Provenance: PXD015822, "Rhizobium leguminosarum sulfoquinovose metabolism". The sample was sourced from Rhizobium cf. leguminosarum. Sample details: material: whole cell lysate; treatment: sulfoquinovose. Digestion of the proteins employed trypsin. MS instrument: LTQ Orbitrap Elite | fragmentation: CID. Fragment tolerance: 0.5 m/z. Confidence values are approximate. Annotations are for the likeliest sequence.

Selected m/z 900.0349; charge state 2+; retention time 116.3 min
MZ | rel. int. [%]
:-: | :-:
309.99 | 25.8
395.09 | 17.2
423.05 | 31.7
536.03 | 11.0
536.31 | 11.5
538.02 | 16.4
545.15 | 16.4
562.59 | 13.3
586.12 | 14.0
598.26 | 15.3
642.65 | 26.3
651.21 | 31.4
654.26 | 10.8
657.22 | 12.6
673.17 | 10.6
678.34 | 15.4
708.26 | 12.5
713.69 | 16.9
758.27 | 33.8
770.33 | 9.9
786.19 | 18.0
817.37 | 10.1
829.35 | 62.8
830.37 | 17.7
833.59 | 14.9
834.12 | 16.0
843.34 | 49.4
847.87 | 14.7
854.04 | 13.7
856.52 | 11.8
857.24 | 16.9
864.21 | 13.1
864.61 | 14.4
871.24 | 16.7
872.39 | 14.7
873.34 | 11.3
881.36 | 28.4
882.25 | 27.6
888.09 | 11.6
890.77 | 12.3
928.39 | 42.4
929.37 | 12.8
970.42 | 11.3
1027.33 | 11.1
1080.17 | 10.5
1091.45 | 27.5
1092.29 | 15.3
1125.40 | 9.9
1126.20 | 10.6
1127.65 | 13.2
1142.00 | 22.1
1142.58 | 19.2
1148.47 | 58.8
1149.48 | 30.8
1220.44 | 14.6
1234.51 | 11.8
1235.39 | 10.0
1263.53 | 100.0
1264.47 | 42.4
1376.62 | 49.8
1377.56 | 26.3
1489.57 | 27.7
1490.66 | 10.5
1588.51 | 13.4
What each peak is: y13 (1263.53) | y9 (829.35) | y12 (1148.47) | y14 (1376.62) | y17^2 or a8 (843.34) | y10 (928.39) | y13 isotope (1264.47) | y8 (758.27) | b4 (423.05) | b6 (651.21) | y12 isotope (1149.48) | y15 (1489.57) | y11 (1091.45) | y14 isotope (1377.56) | b3 (309.99) | b11 (1142.58) | y9 isotope (830.37) | a4 (395.09) | b8 (871.24) | y11 isotope (1092.29) | y6 (586.12) | y10 isotope (929.37) | y7 (657.22) | b7 (708.26) | p-H2O^2 (890.77) | b5 (536.31) | b9 (970.42) | y15 isotope (1490.66)
Match: IPVLIDGYVATAAAAILK, almost certain, 99%
Molecular formula: C85H143N19O23 | Monoisotopic mass: 1798.0604 Da | Intensity explained: 61% | Bonds covered: 10 of 17 | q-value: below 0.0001 | Measured neutral mass: 1798.055 Da